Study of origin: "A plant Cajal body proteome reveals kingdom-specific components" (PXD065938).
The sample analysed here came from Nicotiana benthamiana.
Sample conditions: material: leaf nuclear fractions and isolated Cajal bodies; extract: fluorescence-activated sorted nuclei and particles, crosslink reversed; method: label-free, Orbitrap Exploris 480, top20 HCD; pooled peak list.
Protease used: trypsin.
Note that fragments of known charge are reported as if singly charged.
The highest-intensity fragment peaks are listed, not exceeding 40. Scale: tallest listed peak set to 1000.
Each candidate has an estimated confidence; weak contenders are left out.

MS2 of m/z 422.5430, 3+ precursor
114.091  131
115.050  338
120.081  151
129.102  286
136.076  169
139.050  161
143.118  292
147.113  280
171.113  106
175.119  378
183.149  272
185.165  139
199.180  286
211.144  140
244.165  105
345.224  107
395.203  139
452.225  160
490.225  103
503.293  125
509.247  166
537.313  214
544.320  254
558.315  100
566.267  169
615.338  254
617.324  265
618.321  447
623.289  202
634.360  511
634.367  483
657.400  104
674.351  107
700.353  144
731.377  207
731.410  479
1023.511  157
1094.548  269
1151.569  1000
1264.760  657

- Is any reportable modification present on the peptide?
  No, nothing to report.

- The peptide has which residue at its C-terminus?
  The residue is arginine (R).

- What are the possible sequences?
  GGGARPFGGGGGYR
Confidence in the match: confident

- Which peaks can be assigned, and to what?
  115.050 -> b2 | 120.081 -> Imm-F | 136.076 -> Imm-Y | 175.119 -> y1 | 395.203 -> y3 | 452.225 -> y4 | 509.247 -> y5 | 566.267 -> y6 | 623.289 -> y7 | 700.353 -> b8 | 1023.511 -> y10 | 1094.548 -> y11 | 1151.569 -> y12

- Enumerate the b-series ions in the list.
  b2 and b8.

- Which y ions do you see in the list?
  y1, y3, y4, y5, y6, y7, y10, y11 and y12.

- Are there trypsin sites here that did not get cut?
  None.

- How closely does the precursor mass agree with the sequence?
  The calculated m/z is 422.5426, so the error is +0.8 ppm.